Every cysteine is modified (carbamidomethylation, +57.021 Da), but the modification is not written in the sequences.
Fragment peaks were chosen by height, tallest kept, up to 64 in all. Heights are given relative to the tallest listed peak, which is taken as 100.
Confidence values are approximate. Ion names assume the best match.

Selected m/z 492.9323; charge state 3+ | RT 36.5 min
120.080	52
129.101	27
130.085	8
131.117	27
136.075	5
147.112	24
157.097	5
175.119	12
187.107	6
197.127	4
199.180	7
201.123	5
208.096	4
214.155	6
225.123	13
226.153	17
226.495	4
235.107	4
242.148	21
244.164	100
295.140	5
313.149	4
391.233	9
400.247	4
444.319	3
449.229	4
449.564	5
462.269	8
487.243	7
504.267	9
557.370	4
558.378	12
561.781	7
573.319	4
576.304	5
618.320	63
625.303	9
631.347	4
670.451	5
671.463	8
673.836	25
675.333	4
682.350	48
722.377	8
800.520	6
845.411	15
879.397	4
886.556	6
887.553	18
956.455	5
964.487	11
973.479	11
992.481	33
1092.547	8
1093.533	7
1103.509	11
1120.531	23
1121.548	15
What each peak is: 120.080 immonium F, 129.101 y1-H2O, 130.085 y1-NH3, 136.075 immonium Y, 147.112 y1, 214.155 a2, 225.123 b2-NH3, 226.153 y2-H2O, 235.107 int(YA), 242.148 b2, 244.164 y2, 391.233 y3, 462.269 y4, 504.267 y8++, 561.781 y9++, 618.320 y10++, 673.836 y11-NH3++, 682.350 y11++, 722.377 y6
Putative peptide: IQLDREPYAFPK (99%)
Molecular formula: C69H105N17O19
Explained intensity: 58%
Observed mass: 1475.775 Da
Order not fixed by the main ion series: R5-E6, P7-Y8

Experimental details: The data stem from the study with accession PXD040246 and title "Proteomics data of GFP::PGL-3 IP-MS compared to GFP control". Source organism: Caenorhabditis elegans. Sample conditions: material: embryos; treatment: heat stress (26 °C); extract: GFP-Trap immunoprecipitation. Protease: trypsin. Which instrument and fragmentation? Orbitrap Exploris 480 and HCD.